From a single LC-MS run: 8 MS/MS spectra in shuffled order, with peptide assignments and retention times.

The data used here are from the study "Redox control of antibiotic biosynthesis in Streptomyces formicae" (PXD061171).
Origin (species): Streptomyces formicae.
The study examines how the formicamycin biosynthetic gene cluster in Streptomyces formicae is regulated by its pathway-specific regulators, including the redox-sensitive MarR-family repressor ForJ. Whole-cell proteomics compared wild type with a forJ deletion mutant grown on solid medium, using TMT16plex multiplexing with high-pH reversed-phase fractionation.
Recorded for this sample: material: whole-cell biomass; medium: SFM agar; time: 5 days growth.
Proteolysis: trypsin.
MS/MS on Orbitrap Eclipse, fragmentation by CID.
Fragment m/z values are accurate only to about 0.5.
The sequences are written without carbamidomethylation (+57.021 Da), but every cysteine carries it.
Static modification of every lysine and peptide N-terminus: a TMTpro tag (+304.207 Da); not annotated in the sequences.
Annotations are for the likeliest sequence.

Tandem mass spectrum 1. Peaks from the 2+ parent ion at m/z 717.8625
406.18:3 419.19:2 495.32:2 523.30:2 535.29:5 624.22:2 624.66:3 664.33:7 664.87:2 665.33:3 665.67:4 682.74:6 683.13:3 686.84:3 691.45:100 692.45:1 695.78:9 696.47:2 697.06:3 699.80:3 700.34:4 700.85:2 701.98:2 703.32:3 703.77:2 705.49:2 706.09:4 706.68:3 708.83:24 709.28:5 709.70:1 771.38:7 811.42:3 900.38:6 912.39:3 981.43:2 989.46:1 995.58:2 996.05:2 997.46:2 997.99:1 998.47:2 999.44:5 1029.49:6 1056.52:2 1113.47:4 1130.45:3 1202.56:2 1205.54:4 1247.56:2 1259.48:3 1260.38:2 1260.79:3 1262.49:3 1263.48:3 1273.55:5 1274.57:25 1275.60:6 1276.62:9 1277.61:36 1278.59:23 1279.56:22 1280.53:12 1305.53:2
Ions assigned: {"406.18": "b1", "535.29": "b2", "664.33": "b3", "708.83": "prec-18(2+)", "771.38": "y7", "811.42": "b4", "900.38": "y8", "912.39": "b5", "981.43": "b6-18", "999.44": "b6", "1029.49": "y9", "1056.52": "b7", "1113.47": "b8"}
Putative peptide: TEEFTSGGFR
Probability correct: 0.99
Recorded at 59.4 min

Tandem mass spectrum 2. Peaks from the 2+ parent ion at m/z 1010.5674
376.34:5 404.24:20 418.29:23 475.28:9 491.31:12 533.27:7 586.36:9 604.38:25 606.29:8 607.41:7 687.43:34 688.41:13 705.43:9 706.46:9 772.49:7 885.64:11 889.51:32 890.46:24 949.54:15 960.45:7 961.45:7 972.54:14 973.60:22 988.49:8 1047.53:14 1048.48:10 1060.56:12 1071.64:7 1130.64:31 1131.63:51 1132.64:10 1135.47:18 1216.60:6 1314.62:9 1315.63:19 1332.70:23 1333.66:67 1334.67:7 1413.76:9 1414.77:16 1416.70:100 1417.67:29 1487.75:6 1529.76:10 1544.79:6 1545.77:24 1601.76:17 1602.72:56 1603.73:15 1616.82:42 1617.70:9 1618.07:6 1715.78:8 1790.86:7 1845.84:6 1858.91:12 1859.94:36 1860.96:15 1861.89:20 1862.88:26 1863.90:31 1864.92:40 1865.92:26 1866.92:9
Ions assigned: {"376.34": "a1", "404.24": "b1", "475.28": "y9(2+)", "491.31": "b2", "533.27": "y5", "586.36": "b3-18", "604.38": "b3", "772.49": "b5", "885.64": "b6", "949.54": "y9", "1060.56": "y10-18", "1071.64": "b8", "1130.64": "a9", "1135.47": "y11", "1416.70": "y14", "1417.67": "y14 isotope", "1487.75": "b12", "1529.76": "y15", "1544.79": "b13", "1616.82": "y16", "1617.70": "y16 isotope", "1845.84": "b16"}
Putative peptide: VSLPALGESVTEGTVTR
Probability correct: 0.99
Recorded at 80.8 min

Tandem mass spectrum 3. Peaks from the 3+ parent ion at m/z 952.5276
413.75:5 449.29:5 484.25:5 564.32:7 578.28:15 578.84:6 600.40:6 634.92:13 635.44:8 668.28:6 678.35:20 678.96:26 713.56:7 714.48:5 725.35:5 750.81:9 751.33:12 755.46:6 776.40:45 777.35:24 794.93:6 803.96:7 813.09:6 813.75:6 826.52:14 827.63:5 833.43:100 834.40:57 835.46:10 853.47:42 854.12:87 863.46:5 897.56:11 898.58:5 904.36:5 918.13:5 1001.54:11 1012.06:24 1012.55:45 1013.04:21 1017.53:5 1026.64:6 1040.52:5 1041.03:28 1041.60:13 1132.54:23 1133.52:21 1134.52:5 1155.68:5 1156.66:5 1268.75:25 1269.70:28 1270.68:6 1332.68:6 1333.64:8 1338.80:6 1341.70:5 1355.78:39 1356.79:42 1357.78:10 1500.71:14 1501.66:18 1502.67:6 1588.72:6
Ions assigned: {"564.32": "y4", "578.28": "b8(2+)", "600.40": "b3", "634.92": "b9(2+)", "678.35": "b10(2+)", "713.56": "b4", "751.33": "y14(2+)", "776.40": "y6", "777.35": "y6 isotope", "803.96": "b13-18(2+)", "813.09": "b13(2+)", "826.52": "b5", "827.63": "b5 isotope", "833.43": "y7", "834.40": "y7 isotope", "853.47": "b14-18(2+)", "897.56": "b6", "898.58": "b6 isotope", "1012.55": "b17(2+)", "1017.53": "y9", "1026.64": "b7", "1041.03": "b18(2+)", "1132.54": "y10", "1155.68": "b8", "1268.75": "b9", "1332.68": "y12", "1355.78": "b10", "1500.71": "y14"}
Putative peptide: PVVLIAEELSPATVDALGPDFEIR
Probability correct: 0.99
Recorded at 112.5 min

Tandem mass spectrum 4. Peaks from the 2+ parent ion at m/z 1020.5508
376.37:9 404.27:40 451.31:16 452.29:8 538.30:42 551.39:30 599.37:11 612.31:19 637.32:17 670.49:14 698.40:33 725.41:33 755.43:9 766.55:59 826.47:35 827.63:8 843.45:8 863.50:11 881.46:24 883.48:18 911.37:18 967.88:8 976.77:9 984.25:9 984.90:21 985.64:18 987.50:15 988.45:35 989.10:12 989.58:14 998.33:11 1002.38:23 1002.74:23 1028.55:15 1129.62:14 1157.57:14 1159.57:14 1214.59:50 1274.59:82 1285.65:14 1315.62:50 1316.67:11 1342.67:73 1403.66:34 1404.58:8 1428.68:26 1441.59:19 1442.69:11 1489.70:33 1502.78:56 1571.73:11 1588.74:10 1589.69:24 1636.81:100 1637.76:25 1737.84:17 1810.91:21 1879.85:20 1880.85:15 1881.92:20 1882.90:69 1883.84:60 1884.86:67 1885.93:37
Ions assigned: {"376.37": "a1", "404.27": "b1", "451.31": "y1", "538.30": "y2", "551.39": "b2", "637.32": "y3", "670.49": "a3", "698.40": "b3", "755.43": "b4", "766.55": "y4", "826.47": "b5", "827.63": "b5 isotope", "863.50": "y5-18", "881.46": "y5", "883.48": "b6", "1028.55": "y6", "1157.57": "y7", "1159.57": "b8", "1214.59": "y8", "1274.59": "b9", "1285.65": "y9", "1342.67": "y10", "1403.66": "b10", "1404.58": "b10 isotope", "1489.70": "y11", "1502.78": "b11", "1571.73": "b12-18", "1589.69": "b12", "1636.81": "y12", "1637.76": "y12 isotope"}
Putative peptide: VFFGAGEFDEVSK
Probability correct: 0.99
Recorded at 90.0 min

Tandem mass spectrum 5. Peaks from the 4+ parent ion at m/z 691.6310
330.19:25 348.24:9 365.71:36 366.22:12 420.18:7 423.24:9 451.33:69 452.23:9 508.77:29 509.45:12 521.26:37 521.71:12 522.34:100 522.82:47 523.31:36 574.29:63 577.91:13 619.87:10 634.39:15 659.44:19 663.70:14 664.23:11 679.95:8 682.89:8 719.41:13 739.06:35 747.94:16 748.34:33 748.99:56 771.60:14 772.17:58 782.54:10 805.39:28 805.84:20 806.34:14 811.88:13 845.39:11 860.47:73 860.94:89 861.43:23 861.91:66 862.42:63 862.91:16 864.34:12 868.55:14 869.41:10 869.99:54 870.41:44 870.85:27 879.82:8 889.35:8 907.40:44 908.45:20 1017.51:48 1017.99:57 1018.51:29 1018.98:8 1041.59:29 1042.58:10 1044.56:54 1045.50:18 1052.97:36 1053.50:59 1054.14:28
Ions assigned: {"330.19": "y3(2+)", "365.71": "y4(2+)", "420.18": "b1", "423.24": "y5(2+)", "451.33": "y1", "452.23": "y1 isotope", "521.26": "y7(2+)", "522.34": "y2", "522.82": "b7(2+) or y12(3+)", "574.29": "y14(3+)", "577.91": "y8(2+)", "634.39": "y9(2+)", "659.44": "y3", "719.41": "y11(2+)", "748.99": "b12(2+)", "805.39": "b13(2+)", "811.88": "y13(2+)", "845.39": "y5", "860.94": "y14(2+)", "862.42": "b14(2+)", "907.40": "b6", "908.45": "b6 isotope", "1017.99": "b17(2+)", "1041.59": "y7", "1042.58": "y7 isotope", "1044.56": "b7", "1045.50": "b7 isotope", "1053.50": "b18(2+)"}
Putative peptide: DNNTSAHPGQGLILPVDAHAK
Probability correct: 0.99
Recorded at 62.3 min

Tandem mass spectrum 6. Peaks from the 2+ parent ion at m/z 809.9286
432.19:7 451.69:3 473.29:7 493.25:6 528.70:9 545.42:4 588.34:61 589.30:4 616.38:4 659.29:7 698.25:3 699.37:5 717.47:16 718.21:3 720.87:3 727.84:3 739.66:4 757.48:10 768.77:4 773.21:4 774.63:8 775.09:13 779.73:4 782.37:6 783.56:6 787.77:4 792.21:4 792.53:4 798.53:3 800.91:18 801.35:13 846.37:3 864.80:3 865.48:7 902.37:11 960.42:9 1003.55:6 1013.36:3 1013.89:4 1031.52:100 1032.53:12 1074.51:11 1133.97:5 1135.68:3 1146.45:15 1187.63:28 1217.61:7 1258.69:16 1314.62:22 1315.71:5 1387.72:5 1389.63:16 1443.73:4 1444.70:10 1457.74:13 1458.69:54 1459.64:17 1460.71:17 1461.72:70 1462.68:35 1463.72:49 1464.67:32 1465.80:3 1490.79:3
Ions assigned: {"432.19": "y3", "473.29": "b2", "545.42": "y4", "588.34": "b3", "589.30": "b3 isotope", "616.38": "y5", "659.29": "b4", "699.37": "y6-18", "717.47": "y6", "800.91": "prec-18(2+)", "846.37": "y7", "902.37": "b6", "960.42": "y8", "1003.55": "b7", "1031.52": "y9", "1032.53": "y9 isotope", "1074.51": "b8", "1146.45": "y10", "1187.63": "b9", "1217.61": "y11", "1258.69": "b10", "1444.70": "b11"}
Putative peptide: PADANETAIAWR
Probability correct: 0.99
Recorded at 64.2 min

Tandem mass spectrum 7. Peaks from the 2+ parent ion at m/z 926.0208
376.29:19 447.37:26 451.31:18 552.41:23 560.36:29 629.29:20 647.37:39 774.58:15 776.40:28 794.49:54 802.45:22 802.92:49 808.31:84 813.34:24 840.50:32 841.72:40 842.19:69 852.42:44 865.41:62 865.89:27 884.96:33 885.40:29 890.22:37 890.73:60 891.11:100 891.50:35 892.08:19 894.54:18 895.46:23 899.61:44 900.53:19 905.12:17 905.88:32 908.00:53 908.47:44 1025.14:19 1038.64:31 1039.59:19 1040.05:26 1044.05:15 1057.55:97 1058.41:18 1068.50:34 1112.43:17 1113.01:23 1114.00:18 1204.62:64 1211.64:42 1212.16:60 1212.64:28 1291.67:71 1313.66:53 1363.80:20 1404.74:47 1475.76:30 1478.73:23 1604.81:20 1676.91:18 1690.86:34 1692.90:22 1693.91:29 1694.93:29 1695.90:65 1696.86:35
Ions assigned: {"376.29": "b1", "447.37": "b2", "560.36": "b3", "629.29": "b4-18", "647.37": "b4", "776.40": "b5-18", "794.49": "b5", "813.34": "y7", "1038.64": "b7", "1057.55": "y9", "1058.41": "y9 isotope", "1204.62": "y10", "1291.67": "y11", "1363.80": "b10", "1404.74": "y12", "1475.76": "y13", "1478.73": "b11", "1676.91": "b13"}
Putative peptide: AALSFPFPVEDVVR
Probability correct: 0.99
Recorded at 99.1 min

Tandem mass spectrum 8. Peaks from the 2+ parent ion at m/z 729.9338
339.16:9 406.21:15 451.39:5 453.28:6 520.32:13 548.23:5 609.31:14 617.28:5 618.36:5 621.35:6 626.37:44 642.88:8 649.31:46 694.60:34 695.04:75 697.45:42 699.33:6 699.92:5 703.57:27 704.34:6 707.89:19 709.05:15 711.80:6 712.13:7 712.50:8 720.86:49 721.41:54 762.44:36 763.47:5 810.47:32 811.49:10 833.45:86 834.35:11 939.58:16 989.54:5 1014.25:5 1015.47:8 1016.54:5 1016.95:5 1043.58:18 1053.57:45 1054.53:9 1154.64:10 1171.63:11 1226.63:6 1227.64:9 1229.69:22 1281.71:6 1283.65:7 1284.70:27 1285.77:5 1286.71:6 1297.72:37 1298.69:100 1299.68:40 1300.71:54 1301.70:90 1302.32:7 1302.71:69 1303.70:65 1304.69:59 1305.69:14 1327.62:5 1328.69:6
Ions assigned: {"406.21": "b1", "520.32": "b2", "609.31": "y5-17", "621.35": "a3", "626.37": "y5", "649.31": "b3", "697.45": "y6", "720.86": "prec-18(2+)", "762.44": "b4", "763.47": "b4 isotope", "810.47": "y7", "811.49": "y7 isotope", "833.45": "b5", "834.35": "b5 isotope", "939.58": "y8", "1043.58": "b7", "1053.57": "y9", "1054.53": "y9 isotope", "1154.64": "b8-17", "1171.63": "b8", "1284.70": "b9", "1285.77": "b9 isotope"}
Putative peptide: TNEIAPIQLR
Probability correct: 0.99
Recorded at 67.0 min